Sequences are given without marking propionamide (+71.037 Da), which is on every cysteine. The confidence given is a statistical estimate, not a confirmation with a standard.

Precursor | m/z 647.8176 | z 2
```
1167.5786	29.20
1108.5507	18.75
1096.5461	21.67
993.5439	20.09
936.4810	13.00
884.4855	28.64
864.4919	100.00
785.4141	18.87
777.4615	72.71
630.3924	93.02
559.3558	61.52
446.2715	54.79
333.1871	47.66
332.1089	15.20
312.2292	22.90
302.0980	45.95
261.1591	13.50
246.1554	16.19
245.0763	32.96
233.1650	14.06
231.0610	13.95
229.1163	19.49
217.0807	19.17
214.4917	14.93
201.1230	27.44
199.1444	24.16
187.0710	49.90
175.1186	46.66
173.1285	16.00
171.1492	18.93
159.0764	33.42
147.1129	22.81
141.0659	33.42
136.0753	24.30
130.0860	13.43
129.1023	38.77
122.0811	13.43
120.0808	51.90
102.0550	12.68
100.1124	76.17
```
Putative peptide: ADDESFALLSAR
Match confidence: 99%
Modifications: none
Share of listed intensity explained: 63%
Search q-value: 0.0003
Peak assignments: [(175.1186, "y1"), (246.1554, "y2"), (333.1871, "y3"), (446.2715, "y4"), (559.3558, "y5"), (630.3924, "y6"), (777.4615, "y7"), (864.4919, "y8"), (993.5439, "y9"), (187.0710, "b2"), (302.0980, "b3"), (159.0764, "a2"), (173.1285, "int. LS-CO"), (201.1230, "int. LS"), (217.0807, "int. ES"), (231.0610, "int. DD"), (245.0763, "int. DE"), (332.1089, "int. DES"), (102.0550, "E immonium"), (120.0808, "F immonium")]

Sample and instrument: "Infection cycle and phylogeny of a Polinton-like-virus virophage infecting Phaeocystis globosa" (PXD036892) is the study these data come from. The sample: method: Q Exactive HF. Proteolysis: trypsin. The fragmentation method was HCD.